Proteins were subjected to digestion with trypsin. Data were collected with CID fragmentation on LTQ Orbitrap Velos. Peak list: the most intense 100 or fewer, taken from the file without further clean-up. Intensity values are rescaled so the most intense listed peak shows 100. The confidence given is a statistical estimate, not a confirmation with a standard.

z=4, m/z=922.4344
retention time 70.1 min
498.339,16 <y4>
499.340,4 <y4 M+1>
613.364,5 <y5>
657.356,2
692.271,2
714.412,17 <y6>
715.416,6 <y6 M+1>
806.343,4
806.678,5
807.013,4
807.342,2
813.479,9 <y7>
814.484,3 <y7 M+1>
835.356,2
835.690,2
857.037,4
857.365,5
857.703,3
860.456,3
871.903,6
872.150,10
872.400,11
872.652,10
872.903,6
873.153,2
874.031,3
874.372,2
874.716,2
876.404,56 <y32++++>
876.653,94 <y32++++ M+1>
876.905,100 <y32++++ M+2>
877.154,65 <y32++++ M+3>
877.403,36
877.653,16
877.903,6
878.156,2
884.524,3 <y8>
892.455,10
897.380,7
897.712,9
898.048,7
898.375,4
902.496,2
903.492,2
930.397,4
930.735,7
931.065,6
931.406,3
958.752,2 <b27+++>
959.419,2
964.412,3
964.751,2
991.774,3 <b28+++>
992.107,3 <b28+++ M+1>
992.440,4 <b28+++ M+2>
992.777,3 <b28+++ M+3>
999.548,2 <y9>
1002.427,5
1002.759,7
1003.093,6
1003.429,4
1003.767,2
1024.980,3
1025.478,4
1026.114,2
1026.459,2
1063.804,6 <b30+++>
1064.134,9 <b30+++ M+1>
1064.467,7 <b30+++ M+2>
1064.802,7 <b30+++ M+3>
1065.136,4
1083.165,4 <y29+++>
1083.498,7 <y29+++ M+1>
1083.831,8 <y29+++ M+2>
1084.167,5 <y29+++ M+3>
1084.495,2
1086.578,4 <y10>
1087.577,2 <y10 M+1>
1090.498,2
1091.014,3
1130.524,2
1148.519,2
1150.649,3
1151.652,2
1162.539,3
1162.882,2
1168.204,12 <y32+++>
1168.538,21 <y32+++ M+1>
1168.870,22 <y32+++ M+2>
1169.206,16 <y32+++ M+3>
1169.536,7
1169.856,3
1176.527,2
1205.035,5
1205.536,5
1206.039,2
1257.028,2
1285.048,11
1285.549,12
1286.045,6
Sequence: ALPGTPNLMHNEDSDEHDEKGDVVSDAVTDPLIR (confidence 90%)
Modified residues: none | Formula: C154H244N44O59S | Monoisotopic mass: 3685.7166 Da | Explained intensity: 61% | Bond coverage: 9 of 33 | Observed mass: 3685.708 Da | Stretches of unproven order: A1-L2, P3-T5, P6-V24, P31-R34